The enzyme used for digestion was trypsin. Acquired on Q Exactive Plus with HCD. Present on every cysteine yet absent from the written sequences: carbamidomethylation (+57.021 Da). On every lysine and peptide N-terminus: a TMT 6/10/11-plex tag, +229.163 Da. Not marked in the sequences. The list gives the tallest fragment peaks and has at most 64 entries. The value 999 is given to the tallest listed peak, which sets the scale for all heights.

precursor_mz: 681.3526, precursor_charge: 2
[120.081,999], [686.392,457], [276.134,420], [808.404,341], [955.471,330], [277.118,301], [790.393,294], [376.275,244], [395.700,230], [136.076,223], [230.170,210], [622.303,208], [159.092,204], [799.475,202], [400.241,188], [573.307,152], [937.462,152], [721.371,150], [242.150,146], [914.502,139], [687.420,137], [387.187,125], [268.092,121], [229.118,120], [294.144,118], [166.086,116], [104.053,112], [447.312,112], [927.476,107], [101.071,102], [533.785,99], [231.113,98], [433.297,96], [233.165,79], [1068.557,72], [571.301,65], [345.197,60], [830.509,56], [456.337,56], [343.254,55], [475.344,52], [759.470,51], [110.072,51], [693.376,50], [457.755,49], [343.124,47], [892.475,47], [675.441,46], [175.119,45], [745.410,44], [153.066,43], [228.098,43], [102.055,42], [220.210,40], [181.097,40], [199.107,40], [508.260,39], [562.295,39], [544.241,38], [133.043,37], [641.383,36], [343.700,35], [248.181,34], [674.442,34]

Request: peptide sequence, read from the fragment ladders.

Precursor m/z = 681.3526, charge = 2+, neutral mass = 1360.691 Da.

b series (read from the N-terminus; start 1.007, a proton):
b1 345.197: +344.190 = D with the terminal +229.16
b2 508.260: +163.063 = Y
b3 622.303: +114.043 = N
b4 721.371: +99.068 = V
b5 808.404: +87.033 = S
b6 955.471: +147.067 = F
b7 1068.557: +113.086 = L/I
Mass difference, last b ion to MH+ minus H2O: 275.13 = possibly F + Q (order not shown)

These singly charged ions give only part of the sequence: DYNVSFL<275.13>. I and L are not distinguished.

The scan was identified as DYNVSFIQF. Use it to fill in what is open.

The gap of 275.13 is QF, calculated 275.127.
The peptide's calculated mass is 1360.687 Da.

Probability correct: 99%
Annotation: 101.071 (immonium Q); 120.081 (immonium F); 136.076 (immonium Y); 166.086 (y1); 230.170 (intact tag); 276.134 (y2-H2O); 277.118 (y2-NH3); 294.144 (y2); 345.197 (b1); 508.260 (b2); 622.303 (b3); 693.376 (a4); 721.371 (b4); 790.393 (b5-H2O); 808.404 (b5); 927.476 (a6); 937.462 (b6-H2O); 955.471 (b6); 1068.557 (b7)